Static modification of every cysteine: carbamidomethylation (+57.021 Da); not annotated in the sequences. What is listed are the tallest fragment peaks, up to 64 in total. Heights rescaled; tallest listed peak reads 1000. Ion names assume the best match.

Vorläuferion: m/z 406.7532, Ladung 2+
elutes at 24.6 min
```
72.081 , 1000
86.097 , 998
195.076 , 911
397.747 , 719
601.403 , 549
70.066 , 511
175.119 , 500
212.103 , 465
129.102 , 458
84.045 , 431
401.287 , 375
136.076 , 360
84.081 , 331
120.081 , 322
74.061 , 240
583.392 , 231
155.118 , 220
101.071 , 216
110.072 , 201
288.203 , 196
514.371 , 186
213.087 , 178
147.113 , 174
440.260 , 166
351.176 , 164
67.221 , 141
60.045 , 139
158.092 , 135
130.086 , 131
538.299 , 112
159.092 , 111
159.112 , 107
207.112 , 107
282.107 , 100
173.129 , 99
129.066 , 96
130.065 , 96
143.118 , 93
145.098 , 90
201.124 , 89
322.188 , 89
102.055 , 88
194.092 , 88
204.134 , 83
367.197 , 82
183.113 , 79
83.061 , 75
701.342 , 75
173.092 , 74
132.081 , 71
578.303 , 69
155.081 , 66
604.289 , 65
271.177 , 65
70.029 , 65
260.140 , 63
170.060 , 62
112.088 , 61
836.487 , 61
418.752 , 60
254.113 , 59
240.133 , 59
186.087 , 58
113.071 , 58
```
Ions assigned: immonium S 60.045, immonium P 70.066, immonium L/I 86.097, immonium R-NH3 112.088, y1-NH3 158.092, internal LS-CO 173.129, y1 175.119, internal LS-H2O 183.113, b2-H2O 194.092, b2-NH3 195.076, internal LS 201.124, b2 212.103, y2-NH3 271.177, y2 288.203, p-H2O++ 397.747, y3 401.287, y5-H2O 583.392, y5 601.403
Suggested sequence: NPLSLLR
Certainty: highly likely, 85%
PTMs: none
Molecular formula: C36H65N11O10
Monoisotopic mass: 811.4916 Da
Error: +0.3 ppm
Explained intensity: 46%
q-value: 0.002
From protein: PhoD-like phosphatase metallophosphatase domain-containing protein (TGGT1_252380, S7UMK5)
Protein's organism: Toxoplasma gondii
Precursor neutral mass: 811.492 Da

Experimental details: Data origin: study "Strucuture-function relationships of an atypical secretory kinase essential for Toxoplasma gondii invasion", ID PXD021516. The specimen is from Toxoplasma gondii GT1. Protein digestion was performed with trypsin. The spectra were recorded on Q Exactive Plus.